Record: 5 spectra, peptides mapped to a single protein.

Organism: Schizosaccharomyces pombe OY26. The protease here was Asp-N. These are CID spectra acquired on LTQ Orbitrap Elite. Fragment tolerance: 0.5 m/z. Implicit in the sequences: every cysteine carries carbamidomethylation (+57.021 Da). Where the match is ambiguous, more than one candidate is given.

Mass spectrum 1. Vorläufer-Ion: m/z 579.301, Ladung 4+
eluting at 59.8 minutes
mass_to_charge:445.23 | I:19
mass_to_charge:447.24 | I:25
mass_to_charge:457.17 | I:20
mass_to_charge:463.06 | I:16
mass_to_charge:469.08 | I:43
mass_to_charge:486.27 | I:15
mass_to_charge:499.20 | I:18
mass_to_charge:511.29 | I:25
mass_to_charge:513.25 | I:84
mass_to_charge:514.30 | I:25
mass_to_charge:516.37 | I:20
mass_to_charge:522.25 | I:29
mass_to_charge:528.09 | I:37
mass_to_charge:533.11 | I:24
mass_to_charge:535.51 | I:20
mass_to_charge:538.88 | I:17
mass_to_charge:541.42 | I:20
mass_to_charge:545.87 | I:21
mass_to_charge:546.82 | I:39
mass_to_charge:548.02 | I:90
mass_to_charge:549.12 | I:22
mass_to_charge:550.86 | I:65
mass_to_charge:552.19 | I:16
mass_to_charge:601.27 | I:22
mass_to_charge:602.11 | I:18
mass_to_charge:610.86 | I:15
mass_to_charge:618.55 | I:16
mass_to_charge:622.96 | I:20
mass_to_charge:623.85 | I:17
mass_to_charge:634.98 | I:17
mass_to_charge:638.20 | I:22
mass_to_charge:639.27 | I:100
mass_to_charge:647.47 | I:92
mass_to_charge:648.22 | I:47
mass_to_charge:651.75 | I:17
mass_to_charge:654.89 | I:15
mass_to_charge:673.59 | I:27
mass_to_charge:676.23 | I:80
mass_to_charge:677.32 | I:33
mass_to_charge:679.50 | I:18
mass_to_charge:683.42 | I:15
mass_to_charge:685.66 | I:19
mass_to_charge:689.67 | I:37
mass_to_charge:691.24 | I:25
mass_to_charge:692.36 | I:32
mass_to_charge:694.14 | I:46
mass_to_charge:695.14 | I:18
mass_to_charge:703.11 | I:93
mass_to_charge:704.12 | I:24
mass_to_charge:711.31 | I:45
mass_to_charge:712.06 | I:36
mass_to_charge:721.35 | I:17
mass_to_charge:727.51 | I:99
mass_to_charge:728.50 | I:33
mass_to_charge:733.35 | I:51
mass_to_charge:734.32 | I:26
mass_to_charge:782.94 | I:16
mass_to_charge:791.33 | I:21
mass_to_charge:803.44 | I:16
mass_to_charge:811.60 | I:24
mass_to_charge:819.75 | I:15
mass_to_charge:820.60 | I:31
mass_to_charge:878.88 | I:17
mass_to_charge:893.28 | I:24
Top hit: DARVAYGCQQAYKMNILKKG
Estimated probability: 0.99
Fragment assignments: 445.23 is y4+, 513.25 is b5+, 514.30 is b5+ M+1, 528.09 is y13+++, 610.86 is b11++, 647.47 is y11++, 676.23 is b6+, 677.32 is b6+ M+1, 692.36 is b12++, 711.31 is y12++, 733.35 is b7+, 734.32 is b7+ M+1, 791.33 is y13++, 803.44 is y7+, 878.88 is b15++, 893.28 is b8+

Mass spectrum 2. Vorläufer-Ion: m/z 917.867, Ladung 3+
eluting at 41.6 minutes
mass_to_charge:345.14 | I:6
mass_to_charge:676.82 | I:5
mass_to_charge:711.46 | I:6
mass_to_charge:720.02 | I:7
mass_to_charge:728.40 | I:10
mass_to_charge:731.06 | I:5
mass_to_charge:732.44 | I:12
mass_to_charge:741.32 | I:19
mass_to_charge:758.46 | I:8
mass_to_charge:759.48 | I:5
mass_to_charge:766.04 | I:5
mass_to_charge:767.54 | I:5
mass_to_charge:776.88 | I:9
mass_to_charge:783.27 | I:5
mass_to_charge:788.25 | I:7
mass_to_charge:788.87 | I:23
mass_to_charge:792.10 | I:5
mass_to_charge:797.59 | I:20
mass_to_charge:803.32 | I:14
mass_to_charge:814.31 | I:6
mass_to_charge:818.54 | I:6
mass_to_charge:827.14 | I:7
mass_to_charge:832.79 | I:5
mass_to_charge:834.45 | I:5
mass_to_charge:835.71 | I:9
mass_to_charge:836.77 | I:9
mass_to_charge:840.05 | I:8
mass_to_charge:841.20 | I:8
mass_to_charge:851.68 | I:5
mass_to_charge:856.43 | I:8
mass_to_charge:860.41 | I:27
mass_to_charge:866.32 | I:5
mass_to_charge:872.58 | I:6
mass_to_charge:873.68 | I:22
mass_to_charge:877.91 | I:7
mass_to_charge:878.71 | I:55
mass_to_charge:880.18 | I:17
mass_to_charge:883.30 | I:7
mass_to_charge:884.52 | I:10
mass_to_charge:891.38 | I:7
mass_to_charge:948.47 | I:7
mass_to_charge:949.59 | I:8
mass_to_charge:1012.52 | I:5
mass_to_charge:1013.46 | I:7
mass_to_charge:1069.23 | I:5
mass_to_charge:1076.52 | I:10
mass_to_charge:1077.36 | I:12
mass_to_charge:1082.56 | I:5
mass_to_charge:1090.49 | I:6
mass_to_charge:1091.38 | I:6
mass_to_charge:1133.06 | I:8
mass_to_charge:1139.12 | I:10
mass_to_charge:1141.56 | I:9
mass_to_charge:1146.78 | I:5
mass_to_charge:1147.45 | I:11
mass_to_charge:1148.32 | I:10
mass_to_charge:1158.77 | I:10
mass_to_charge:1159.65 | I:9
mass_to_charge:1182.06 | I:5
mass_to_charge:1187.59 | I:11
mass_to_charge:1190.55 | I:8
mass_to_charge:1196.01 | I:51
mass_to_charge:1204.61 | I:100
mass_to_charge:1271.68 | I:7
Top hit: DKNLKVRVNNNGKISSKKGVNLPKT
Estimated probability: 0.99
Fragment assignments: 345.14 is y3+, 676.82 is b12++, 711.46 is y7-NH3+, 728.40 is y7+, 741.32 is b13++, 797.59 is b14++, 803.32 is b22+++, 835.71 is b23+++, 841.20 is b15++, 856.43 is y8+, 884.52 is b16++, 948.47 is b17++, 949.59 is y18++, 1012.52 is b18++, 1077.36 is y20++, 1139.12 is b21-NH3++ or b21-H2O++, 1141.56 is y21++ or y11-NH3+, 1158.77 is y11+, 1159.65 is y11+ M+1, 1196.01 is b22-NH3++, 1204.61 is b22++, 1271.68 is y12+

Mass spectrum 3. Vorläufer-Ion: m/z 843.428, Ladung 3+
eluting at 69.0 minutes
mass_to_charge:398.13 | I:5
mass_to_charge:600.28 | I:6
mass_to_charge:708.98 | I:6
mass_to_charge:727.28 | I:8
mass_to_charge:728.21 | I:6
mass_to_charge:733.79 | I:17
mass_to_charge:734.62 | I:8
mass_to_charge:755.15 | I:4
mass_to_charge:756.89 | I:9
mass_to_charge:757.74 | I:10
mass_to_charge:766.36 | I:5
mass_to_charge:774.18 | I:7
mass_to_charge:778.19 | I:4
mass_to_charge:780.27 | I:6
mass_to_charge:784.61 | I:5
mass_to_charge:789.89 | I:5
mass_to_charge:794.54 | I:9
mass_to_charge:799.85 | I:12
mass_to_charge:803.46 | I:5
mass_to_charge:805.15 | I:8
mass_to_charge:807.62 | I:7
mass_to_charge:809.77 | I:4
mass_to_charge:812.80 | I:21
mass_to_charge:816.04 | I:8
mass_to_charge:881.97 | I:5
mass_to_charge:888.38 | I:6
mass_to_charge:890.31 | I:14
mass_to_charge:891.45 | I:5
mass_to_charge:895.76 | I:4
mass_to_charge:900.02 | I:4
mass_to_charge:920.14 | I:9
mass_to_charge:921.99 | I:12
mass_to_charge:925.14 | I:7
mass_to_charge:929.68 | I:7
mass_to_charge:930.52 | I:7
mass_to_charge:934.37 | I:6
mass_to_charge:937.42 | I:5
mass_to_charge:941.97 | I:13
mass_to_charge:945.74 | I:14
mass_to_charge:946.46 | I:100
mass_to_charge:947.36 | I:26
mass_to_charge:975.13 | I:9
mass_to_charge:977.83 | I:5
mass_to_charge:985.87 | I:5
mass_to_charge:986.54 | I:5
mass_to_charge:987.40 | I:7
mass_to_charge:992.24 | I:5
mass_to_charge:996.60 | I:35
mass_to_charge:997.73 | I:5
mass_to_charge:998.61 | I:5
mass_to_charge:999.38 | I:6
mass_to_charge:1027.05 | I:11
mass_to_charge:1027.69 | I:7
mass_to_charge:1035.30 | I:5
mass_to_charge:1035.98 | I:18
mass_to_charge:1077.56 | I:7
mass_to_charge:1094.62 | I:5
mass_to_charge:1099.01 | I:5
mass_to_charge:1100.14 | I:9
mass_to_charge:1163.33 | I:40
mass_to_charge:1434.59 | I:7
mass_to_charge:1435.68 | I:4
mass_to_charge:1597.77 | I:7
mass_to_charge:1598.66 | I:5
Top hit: DVDARVAYGCQQAYKMNILKKG
Estimated probability: 0.99
Fragment assignments: 727.28 is b7+, 733.79 is y19+++, 799.85 is b14++, 803.46 is y7+, 890.31 is b8+, 891.45 is b8+ M+1, 920.14 is b16-H2O++, 985.87 is b17++, 1077.56 is y9-NH3+, 1094.62 is y9+, 1099.01 is b19++, 1100.14 is y19++, 1163.33 is b20++, 1434.59 is b13+, 1435.68 is b13+ M+1, 1597.77 is b14+, 1598.66 is b14+ M+1

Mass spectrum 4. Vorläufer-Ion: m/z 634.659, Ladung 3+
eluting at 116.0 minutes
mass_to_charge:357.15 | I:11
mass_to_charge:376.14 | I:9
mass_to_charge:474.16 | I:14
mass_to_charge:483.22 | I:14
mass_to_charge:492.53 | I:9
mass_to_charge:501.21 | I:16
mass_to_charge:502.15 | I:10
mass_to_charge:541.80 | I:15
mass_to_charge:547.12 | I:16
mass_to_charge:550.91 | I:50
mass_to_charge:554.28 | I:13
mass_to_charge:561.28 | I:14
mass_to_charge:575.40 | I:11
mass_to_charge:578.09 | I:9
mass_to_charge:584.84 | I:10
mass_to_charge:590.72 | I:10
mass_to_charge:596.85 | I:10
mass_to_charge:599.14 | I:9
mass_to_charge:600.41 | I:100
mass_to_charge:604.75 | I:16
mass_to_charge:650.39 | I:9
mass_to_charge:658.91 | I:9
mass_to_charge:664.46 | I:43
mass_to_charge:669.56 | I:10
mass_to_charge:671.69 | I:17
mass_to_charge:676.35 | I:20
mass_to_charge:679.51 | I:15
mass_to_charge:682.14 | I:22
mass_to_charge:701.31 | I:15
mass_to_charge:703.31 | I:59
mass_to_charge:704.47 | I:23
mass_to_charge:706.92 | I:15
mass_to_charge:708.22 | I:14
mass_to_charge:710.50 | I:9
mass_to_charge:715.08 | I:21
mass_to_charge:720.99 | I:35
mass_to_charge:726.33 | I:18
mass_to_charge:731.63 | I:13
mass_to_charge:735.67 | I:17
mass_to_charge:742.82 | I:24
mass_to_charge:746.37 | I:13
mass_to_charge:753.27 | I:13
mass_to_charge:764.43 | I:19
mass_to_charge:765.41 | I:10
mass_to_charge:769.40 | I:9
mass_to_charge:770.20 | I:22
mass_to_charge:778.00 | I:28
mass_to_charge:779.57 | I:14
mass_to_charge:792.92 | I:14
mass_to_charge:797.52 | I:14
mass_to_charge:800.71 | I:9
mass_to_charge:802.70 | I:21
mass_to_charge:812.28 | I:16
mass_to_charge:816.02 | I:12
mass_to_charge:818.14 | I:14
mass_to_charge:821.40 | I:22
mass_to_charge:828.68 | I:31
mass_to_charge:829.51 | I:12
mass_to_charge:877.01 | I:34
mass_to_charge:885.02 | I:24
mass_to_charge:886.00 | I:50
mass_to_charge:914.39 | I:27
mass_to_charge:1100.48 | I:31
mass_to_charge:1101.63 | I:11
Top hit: [Acetyl]-SSSAVSPKQWVAGLNSEL
Estimated probability: 0.99
Fragment assignments: 357.15 is b4-H2O+, 474.16 is b5+, 550.91 is b10++, 561.28 is b6+, 575.40 is y5+, 600.41 is b11++, 664.46 is b13++, 703.31 is y7+, 704.47 is y7+ M+1, 715.08 is y13++, 720.99 is b14++, 764.43 is y14++, 778.00 is b15++, 821.40 is b16++, 877.01 is b17-H2O++, 886.00 is b17++, 914.39 is b9+, 1100.48 is b10+, 1101.63 is b10+ M+1

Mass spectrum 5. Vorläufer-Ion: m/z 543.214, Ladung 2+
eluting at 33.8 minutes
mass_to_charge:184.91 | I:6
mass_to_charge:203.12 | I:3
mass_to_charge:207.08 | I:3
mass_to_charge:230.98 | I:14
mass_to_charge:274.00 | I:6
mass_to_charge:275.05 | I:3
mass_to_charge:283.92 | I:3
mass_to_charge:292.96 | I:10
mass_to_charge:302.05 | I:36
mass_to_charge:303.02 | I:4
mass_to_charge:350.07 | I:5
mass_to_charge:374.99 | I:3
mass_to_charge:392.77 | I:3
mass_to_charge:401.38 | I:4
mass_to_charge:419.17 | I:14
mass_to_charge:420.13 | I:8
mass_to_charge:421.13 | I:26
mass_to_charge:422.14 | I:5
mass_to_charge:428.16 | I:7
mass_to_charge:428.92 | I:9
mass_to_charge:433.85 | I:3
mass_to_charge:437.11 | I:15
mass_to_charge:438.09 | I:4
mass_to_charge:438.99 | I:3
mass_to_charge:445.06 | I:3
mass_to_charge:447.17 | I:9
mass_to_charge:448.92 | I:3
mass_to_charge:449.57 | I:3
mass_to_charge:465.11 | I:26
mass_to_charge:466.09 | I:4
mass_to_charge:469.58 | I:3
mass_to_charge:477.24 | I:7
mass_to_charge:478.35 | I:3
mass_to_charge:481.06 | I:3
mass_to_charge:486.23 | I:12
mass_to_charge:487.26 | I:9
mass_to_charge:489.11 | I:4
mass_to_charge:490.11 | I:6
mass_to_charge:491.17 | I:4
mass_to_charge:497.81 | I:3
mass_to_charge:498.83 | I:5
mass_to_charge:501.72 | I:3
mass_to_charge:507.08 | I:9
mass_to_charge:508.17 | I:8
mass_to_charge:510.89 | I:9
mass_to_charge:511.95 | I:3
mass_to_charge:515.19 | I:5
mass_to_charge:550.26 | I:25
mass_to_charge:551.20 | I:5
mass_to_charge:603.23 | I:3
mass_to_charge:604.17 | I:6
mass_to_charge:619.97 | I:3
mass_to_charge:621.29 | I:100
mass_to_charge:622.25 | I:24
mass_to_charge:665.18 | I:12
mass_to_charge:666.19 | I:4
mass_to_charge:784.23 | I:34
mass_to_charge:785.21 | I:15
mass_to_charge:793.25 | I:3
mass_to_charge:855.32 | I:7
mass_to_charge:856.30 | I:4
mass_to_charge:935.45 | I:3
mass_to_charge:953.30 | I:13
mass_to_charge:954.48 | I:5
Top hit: DDAYAEKCN
Estimated probability: 0.99
Fragment assignments: 230.98 is b2+, 274.00 is a3+, 292.96 is y2+, 302.05 is b3+, 419.17 is y7-H2O++, 421.13 is y3+, 422.14 is y3+ M+1, 428.16 is y7++, 437.11 is a4+, 447.17 is b4-H2O+, 465.11 is b4+, 466.09 is b4+ M+1, 550.26 is y4+, 551.20 is y4+ M+1, 603.23 is y5-H2O+, 604.17 is y5-NH3+, 621.29 is y5+, 622.25 is y5+ M+1, 665.18 is b6+, 666.19 is b6+ M+1, 784.23 is y6+, 785.21 is y6+ M+1, 793.25 is b7+, 855.32 is y7+, 856.30 is y7+ M+1, 953.30 is b8+, 954.48 is b8+ M+1

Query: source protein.
Pyruvate kinase (pyk1, Q10208).

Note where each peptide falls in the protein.
SSSAVSPKQWVAGLNSEL (2-19), DDAYAEKCN (121-129), DKNLKVRVNNNGKISSKKGVNLPKT (167-191), DVDARVAYGCQQAYKMNILKKG (463-484), DARVAYGCQQAYKMNILKKG (465-484).

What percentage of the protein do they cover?
They cover 74 of 509 residues (15%).